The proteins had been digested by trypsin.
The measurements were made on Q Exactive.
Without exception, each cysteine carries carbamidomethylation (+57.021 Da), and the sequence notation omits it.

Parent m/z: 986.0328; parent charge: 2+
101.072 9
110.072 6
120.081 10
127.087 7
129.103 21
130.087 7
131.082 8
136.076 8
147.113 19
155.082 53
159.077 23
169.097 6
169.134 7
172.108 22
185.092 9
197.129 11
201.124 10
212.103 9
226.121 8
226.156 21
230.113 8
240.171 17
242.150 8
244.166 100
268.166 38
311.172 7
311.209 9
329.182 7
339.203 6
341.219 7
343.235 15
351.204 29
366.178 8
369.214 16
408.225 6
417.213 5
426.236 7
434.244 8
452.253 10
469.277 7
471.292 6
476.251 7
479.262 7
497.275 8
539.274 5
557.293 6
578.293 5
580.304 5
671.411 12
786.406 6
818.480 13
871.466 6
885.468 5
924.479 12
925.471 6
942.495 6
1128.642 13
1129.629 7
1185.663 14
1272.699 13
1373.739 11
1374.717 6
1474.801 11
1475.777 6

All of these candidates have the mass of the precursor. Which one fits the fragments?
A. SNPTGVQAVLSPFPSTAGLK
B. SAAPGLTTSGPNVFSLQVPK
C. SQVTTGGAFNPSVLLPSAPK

Answer: B

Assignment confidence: 99%
Marked peaks: {"imm(Q)": 101.072, "imm(F)": 120.081, "internal PG-CO": 127.087, "y1-H2O": 129.103, "y1-NH3": 130.087, "a2": 131.082, "y1": 147.113, "internal PG": 155.082, "b2": 159.077, "internal AP": 169.097, "internal VP-CO": 169.134, "internal VP": 197.129, "internal SL": 201.124, "b3-H2O": 212.103, "internal APG": 226.121, "y2-H2O": 226.156, "b3": 230.113, "internal LQ": 242.150, "y2": 244.166, "internal PGL": 268.166, "internal PNV": 311.172, "internal SLQ": 329.182, "internal APGL": 339.203, "internal LQV": 341.219, "y3": 343.235, "b5-H2O": 366.178, "internal PGLT": 369.214, "a6": 469.277, "y4": 471.292, "internal FSLQ": 476.251, "b6-H2O": 479.262, "b6": 497.275, "internal PGLTTS": 557.293, "b7-H2O": 580.304, "y6": 671.411, "b9": 786.406, "y7": 818.480, "y10": 1128.642, "y11": 1185.663, "y12": 1272.699, "y13": 1373.739, "y14": 1474.801}